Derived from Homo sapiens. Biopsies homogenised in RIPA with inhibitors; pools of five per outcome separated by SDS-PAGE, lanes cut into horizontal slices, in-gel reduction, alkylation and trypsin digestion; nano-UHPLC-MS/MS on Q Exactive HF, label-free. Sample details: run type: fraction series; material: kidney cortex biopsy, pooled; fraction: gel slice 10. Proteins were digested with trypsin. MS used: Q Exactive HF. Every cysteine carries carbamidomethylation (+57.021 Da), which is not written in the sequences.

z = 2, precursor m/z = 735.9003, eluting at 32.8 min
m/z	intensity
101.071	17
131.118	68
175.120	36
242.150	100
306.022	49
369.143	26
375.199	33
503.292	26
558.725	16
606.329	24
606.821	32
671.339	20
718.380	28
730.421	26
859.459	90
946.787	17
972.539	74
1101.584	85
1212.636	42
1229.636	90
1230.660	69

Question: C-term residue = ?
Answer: The residue is arginine (R).

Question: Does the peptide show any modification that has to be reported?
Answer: None to report.

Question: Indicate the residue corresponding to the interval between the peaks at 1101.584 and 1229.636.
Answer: Between the peaks lies a gap of 128.052, matching glutamine (Q), for which the residue mass is 128.059.

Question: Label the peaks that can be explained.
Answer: y1 (175.120), y3 (375.199), y4 (503.292), y6 (730.421), y7 (859.459), y8 (972.539), y9 (1101.584), y10 (1229.636), b2 (242.150), y10-NH3 (1212.636), y10-H2O²⁺ (606.329), y10-NH3²⁺ (606.821), imm(Q) (101.071)

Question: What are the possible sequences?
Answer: LQQEIENLKAER
Estimated confidence: almost certain, 99%
Other candidates: n/a

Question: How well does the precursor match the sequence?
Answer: +1.5 ppm, based on a calculated m/z of 735.8992.